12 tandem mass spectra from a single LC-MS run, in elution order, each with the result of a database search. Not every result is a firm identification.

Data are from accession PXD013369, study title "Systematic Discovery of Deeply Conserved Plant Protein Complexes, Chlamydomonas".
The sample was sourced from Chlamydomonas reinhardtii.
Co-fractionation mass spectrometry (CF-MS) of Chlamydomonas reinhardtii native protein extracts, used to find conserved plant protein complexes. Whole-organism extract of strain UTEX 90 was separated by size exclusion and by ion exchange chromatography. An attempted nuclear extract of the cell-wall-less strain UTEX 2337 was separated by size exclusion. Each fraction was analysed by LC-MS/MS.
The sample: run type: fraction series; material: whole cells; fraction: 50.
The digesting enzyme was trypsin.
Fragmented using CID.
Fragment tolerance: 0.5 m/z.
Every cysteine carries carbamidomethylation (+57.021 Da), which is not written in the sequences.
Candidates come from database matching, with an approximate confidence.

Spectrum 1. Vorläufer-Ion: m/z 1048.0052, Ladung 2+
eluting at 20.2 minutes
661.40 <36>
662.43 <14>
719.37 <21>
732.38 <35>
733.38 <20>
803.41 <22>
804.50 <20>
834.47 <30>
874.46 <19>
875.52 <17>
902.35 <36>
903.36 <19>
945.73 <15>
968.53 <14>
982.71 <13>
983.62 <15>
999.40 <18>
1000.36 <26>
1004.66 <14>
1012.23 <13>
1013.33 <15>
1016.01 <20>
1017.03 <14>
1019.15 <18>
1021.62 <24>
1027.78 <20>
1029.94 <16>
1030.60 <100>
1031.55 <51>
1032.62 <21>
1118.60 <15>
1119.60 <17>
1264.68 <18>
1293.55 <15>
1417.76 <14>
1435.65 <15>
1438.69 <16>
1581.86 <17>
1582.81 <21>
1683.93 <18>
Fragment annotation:
ion	m/z
y7	661.40
y8	732.38
y9	803.41
y10	874.46
y13	1119.60
y17^2	719.37
y19	1581.86
y7 13C	662.43
y8 13C	733.38
Suggested sequence: AAGAAATGSSSGSSSAAAAGTSAVAR (90%)
Chemical formula: C81H139N29O36; Precursor mass error: +1.0 ppm; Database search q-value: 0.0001; Protein match: Regulator of MON1-CCZ1 complex N-terminal domain-containing protein (CHLRE_08g370250v5, A0A2K3DH82); Observed mass: 2093.996 Da

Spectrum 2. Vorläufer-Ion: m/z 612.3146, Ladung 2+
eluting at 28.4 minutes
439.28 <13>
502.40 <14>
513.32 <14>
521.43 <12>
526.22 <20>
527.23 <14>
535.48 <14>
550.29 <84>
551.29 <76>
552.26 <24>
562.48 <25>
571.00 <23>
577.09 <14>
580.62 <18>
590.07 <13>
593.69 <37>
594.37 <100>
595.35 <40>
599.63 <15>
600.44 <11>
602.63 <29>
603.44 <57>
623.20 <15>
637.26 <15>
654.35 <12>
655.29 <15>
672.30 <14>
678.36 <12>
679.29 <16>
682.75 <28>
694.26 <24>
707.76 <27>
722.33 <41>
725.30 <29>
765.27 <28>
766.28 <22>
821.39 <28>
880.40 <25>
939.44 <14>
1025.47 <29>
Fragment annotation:
ion	m/z
y5	562.48
y6	722.33
y7	821.39
y9	1025.47
y9^2	513.32
b5	502.40
precursor-H2O^2	603.44
Suggested sequence: VVGFVCGTQTR (90%)
Chemical formula: C52H86N16O16S; Precursor mass error: +1.5 ppm; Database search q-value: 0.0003; Observed mass: 1222.615 Da

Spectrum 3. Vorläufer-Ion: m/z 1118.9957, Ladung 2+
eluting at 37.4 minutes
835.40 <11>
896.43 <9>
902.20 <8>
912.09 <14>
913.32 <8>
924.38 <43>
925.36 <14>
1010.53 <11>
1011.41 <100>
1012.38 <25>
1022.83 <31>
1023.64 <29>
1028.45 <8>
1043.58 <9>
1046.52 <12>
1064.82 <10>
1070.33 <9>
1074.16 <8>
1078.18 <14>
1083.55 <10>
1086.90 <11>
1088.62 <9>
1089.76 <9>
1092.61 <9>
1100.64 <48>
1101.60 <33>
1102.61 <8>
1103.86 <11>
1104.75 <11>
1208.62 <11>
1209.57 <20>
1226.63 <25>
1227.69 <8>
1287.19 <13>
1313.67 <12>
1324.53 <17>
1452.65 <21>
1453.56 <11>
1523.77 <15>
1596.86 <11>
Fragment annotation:
ion	m/z
y8	924.38
y9	1011.41
y11	1209.57
y12	1324.53
y14	1452.65
y15	1523.77
b11	1028.45
b13	1226.63
b14	1313.67
b10-NH3	896.43
b13-H2O	1208.62
b11-H2O or y20-H2O^2	1010.53
y8 13C	925.36
y9 13C	1012.38
b13 13C	1227.69
y14 13C	1453.56
Suggested sequence: QAVSQAEAGADVVSPSDMM(ox)DGR (45%); else QAVSQAEAGADVVSPSDM(ox)MDGR (45%)
These differ only in where the modification sits.
Observed mass: 2235.977 Da

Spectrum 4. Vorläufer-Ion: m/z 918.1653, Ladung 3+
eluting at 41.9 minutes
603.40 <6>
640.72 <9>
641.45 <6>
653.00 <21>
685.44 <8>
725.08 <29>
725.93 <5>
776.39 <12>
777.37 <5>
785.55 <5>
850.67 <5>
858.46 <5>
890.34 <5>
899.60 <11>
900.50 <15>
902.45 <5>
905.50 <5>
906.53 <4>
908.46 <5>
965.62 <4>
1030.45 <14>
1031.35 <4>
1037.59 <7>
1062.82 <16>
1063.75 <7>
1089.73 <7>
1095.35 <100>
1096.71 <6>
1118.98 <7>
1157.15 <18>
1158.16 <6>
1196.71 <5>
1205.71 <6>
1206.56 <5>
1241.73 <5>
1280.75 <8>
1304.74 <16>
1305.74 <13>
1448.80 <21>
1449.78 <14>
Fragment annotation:
ion	m/z
y7	685.44
y12	1280.75
y14	1448.80
y14^2	725.08
y17^2	858.46
b11	1205.71
b11^2	603.40
b12	1304.74
b12^2	653.00
b15^2	785.55
b15-H2O^2	776.39
b11 13C	1206.56
b12 13C	1305.74
y14 13C	1449.78
Suggested sequence: NATLRPQQQPAVPAPELQQPLASAAR (90%)
Chemical formula: C119H198N38O37; Precursor mass error: -1.4 ppm; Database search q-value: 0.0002; Protein match: Uncharacterized protein (CHLRE_09g402602v5, A0A2K3DCQ7); Observed mass: 2751.474 Da

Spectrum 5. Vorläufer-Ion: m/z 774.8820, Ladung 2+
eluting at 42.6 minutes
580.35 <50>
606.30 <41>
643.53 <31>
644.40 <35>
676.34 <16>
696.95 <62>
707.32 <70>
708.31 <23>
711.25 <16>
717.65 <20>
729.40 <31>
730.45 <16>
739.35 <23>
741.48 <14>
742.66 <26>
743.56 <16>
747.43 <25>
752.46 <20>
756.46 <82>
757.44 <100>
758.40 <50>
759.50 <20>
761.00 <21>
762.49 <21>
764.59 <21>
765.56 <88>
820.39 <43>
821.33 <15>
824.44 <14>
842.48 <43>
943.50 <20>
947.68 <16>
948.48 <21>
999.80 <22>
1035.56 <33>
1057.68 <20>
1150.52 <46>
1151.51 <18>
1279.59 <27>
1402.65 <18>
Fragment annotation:
ion	m/z
y5	606.30
y6	707.32
y7	820.39
y8	948.48
y9	1035.56
y10	1150.52
y11	1279.59
y12^2	696.95
b7	729.40
b8	842.48
b9	943.50
b13	1402.65
b7-H2O	711.25
b8-H2O	824.44
precursor-H2O^2	765.56
y6 13C	708.31
b7 13C	730.45
y7 13C	821.33
y10 13C	1151.51
Suggested sequence: GVLEDSQLTCEGLK (99%)
Chemical formula: C64H109N17O25S; Precursor mass error: -0.4 ppm; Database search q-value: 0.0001; Protein match: Uncharacterized protein (CHLRE_01g013550v5, A0A2K3E5K1); Observed mass: 1547.749 Da

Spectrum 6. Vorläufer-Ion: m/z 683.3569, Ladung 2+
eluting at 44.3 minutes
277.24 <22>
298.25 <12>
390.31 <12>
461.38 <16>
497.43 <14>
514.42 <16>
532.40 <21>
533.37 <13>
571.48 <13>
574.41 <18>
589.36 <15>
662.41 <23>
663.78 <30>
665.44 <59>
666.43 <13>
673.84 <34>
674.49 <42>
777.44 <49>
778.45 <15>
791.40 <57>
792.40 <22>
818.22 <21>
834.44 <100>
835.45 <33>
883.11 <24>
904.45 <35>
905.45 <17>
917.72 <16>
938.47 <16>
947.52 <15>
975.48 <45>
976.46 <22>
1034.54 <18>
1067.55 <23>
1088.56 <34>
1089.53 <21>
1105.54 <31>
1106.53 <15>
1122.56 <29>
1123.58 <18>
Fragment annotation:
ion	m/z
y7	777.44
y8	834.44
y9	947.52
y10	1034.54
y11	1105.54
b5	532.40
b6	589.36
b11	1122.56
y6-H2O	662.41
y11-NH3	1088.56
b5-H2O	514.42
precursor-H2O^2	674.49
y7 13C	778.45
y8 13C	835.45
y11-NH3 13C	1089.53
y11 13C	1106.53
b11 13C	1123.58
Suggested sequence: IFASLGPASYDPK (99%)
Chemical formula: C64H96N14O19; Precursor mass error: +1.2 ppm; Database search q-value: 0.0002; Protein match: Pyruvate kinase (CHLRE_03g144847v5, A0A2K3DV78); Observed mass: 1364.699 Da

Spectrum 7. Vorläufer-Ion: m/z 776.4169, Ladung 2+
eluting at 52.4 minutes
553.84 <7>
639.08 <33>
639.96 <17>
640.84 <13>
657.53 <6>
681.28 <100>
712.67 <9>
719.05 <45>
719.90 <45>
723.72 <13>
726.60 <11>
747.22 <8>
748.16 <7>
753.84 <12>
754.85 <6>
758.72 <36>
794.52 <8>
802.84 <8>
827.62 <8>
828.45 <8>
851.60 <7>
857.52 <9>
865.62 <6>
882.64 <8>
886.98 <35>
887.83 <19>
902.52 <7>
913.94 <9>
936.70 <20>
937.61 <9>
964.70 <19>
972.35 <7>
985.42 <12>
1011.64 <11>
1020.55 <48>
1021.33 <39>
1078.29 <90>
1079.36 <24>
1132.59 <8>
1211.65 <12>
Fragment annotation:
ion	m/z
y8	882.64
y9	1011.64
y11	1211.65
y8-NH3	865.62
y10-H2O^2	553.84
Suggested sequence: LNLSLEELYAGTTK (90%)
Chemical formula: C69H114N16O24; Precursor mass error: +0.0 ppm; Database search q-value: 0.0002; Protein match: J domain-containing protein (CHLRE_10g420100v5, A0A2K3D945); Observed mass: 1550.819 Da

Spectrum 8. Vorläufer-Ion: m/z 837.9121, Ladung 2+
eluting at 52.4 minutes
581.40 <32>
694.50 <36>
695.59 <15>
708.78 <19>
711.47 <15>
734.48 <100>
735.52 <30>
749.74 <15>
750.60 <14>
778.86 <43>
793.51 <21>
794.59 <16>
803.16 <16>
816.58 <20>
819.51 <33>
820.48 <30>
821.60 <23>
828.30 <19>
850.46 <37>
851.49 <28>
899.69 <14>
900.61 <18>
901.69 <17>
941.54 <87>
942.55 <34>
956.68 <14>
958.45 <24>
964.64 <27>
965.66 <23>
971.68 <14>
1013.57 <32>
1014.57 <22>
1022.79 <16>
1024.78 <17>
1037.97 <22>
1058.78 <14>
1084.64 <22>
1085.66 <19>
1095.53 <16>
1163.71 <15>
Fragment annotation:
ion	m/z
y6	734.48
y8	964.64
y9	1095.53
b6	711.47
b8	941.54
y6 13C	735.52
b8 13C	942.55
Suggested sequence: THLDLMMVPPMSFR (90%)
Chemical formula: C74H119N19O19S3; Precursor mass error: +0.3 ppm; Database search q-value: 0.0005; Protein match: Low-CO2 inducible protein LCIC (LciC, Q75NZ1); Observed mass: 1673.810 Da

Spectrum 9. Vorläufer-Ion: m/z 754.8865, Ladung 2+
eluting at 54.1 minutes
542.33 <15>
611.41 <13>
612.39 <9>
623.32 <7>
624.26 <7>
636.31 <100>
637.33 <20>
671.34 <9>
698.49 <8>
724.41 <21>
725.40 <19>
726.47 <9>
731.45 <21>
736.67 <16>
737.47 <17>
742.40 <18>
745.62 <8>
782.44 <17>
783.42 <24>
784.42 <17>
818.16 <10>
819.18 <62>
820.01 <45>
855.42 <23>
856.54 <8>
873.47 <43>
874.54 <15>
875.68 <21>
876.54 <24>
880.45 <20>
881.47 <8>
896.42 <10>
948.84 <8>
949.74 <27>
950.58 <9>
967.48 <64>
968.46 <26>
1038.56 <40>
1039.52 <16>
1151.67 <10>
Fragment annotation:
ion	m/z
y5	636.31
y7	880.45
y8	967.48
y9	1038.56
y10	1151.67
b5	542.33
b8	873.47
y6-H2O	731.45
b6-H2O	611.41
b7-H2O	742.40
b8-H2O	855.42
y5 13C	637.33
b8-H2O 13C	856.54
b8 13C	874.54
y7 13C	881.47
y8 13C	968.46
y9 13C	1039.52
Suggested sequence: EDLLASMLPTYQK (90%)
Chemical formula: C67H109N15O22S; Precursor mass error: -0.5 ppm; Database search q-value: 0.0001; Protein match: Carboxypeptidase (CHLRE_09g414800v5, A0A2K3DFV8); Observed mass: 1507.758 Da

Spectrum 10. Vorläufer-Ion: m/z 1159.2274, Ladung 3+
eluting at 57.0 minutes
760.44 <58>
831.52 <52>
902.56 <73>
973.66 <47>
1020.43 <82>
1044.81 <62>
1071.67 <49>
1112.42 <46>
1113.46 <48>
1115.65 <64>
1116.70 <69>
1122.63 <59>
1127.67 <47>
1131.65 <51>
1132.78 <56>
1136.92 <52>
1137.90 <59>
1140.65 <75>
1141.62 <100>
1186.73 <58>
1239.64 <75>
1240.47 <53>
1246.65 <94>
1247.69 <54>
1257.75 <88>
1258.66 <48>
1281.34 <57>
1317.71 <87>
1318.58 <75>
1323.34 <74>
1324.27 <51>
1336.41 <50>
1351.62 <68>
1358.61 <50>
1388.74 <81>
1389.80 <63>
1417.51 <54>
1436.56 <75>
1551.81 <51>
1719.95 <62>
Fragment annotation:
ion	m/z
y8	760.44
y9	831.52
y10	902.56
y12	1131.65
y13	1246.65
y14	1317.71
y15	1388.74
y32^2	1417.51
b14	1186.73
b15	1257.75
b23^2	973.66
b25^2	1044.81
b31^2	1323.34
b32^2	1358.61
b15-H2O	1239.64
b27^2 or b13	1115.65
b15-H2O 13C	1240.47
y13 13C	1247.69
b15 13C	1258.66
y14 13C	1318.58
y15 13C	1389.80
Suggested sequence: AATAAAADTQAATAAAADSMAAAAAAADTQAATAAAADIK (90%)
Chemical formula: C141H235N43O57S; Precursor mass error: +2.0 ppm; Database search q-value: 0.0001; Protein match: Uncharacterized protein (CHLRE_03g145647v5, A0A2K3DVC5); Observed mass: 3474.660 Da

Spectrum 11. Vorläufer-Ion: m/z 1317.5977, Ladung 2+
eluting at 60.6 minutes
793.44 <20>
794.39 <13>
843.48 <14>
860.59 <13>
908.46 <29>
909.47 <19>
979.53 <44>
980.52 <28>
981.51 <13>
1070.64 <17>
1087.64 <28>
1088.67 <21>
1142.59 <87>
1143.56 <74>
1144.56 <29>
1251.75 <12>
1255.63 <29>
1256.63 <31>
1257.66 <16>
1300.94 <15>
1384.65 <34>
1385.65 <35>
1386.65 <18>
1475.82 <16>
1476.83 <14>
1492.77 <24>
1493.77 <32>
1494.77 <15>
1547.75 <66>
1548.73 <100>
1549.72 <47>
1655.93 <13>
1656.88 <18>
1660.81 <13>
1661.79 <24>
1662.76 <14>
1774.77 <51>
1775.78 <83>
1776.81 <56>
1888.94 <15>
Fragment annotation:
ion	m/z
y6	793.44
y7	908.46
y8	979.53
y9	1142.59
y10	1255.63
y11	1384.65
y12	1547.75
y13	1660.81
y14	1774.77
b8	860.59
b10	1087.64
b13	1492.77
b14	1655.93
b8-NH3	843.48
b10-NH3	1070.64
b13-NH3	1475.82
y6 13C	794.39
y7 13C	909.47
y8 13C	980.52
b10 13C	1088.67
y9 13C	1143.56
y11 13C	1385.65
b13-NH3 13C	1476.83
Suggested sequence: AFDELGNINIYEIYADMCTEPR (90%)
Chemical formula: C115H172N28O39S2; Precursor mass error: +1.2 ppm; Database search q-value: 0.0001; Protein match: Carboxypeptidase (CHLRE_09g414800v5, A0A2K3DFV8); Observed mass: 2633.181 Da

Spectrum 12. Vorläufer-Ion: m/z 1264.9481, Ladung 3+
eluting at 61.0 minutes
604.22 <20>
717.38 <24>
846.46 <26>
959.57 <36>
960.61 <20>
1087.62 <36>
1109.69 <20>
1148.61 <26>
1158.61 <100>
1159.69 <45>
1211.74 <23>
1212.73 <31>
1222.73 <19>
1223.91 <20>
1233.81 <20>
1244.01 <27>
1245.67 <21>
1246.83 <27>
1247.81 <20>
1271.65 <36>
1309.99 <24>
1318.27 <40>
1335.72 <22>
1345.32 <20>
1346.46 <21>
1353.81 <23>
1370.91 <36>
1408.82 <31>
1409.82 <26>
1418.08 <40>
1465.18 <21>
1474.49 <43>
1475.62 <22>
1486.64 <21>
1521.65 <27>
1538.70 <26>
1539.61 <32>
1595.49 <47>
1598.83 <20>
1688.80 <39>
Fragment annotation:
ion	m/z
y4	604.22
y5	717.38
y6	846.46
y7	959.57
y8	1087.62
y9	1158.61
y10	1271.65
y11	1370.91
b15	1598.83
b24^2	1318.27
b25^2	1353.81
b26^2	1418.08
b27^2	1474.49
b28^2	1538.70
b29^2	1595.49
b30^2	1688.80
b26-H2O^2	1408.82
b27-H2O^2	1465.18
y7 13C	960.61
y9 13C	1159.69
Suggested sequence: LLNLGCATGHPSFVMSCSFTNQVIAQLELWNER (90%)
Chemical formula: C166H258N46O50S3; Precursor mass error: +0.1 ppm; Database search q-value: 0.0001; Protein match: Adenosylhomocysteinase (CHLRE_03g204250v5, A8IXE0); Observed mass: 3791.822 Da